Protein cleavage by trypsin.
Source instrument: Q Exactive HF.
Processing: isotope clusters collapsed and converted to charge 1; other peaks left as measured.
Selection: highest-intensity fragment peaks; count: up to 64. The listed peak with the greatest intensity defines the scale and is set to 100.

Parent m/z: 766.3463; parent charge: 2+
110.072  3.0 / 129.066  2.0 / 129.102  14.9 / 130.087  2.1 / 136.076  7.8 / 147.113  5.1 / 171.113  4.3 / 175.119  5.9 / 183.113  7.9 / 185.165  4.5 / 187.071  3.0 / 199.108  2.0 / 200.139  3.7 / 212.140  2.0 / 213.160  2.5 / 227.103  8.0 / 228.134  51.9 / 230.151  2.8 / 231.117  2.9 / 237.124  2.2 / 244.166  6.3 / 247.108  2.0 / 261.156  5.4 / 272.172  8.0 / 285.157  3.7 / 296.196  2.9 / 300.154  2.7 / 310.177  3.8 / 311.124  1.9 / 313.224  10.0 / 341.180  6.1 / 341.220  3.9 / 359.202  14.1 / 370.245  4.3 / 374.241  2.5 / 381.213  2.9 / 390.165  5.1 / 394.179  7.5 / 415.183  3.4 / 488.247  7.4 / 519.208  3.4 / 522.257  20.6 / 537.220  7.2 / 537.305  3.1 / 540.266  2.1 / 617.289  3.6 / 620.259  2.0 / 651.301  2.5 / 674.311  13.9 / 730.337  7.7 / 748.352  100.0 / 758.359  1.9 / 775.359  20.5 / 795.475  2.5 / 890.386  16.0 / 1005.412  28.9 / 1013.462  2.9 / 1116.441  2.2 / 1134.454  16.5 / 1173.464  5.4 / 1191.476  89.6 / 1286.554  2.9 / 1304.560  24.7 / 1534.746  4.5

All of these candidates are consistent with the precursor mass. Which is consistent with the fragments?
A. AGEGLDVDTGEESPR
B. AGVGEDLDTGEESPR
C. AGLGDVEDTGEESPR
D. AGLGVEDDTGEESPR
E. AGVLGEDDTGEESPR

E fits best.

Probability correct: 99%
What each peak is: 175.119 y1; 272.172 y2; 359.202 y3; 488.247 y4; 617.289 y5; 674.311 y6; 775.359 y7; 890.386 y8; 1005.412 y9; 1134.454 y10; 1191.476 y11; 1304.560 y12; 129.066 b2; 228.134 b3; 341.220 b4; 1116.441 y10-H2O; 1173.464 y11-H2O; 1286.554 y12-H2O; 200.139 a3; 313.224 a4; 171.113 internal LG; 185.165 internal VL-CO; 187.071 internal GE; 213.160 internal VL; 300.154 internal LGE; 415.183 internal LGED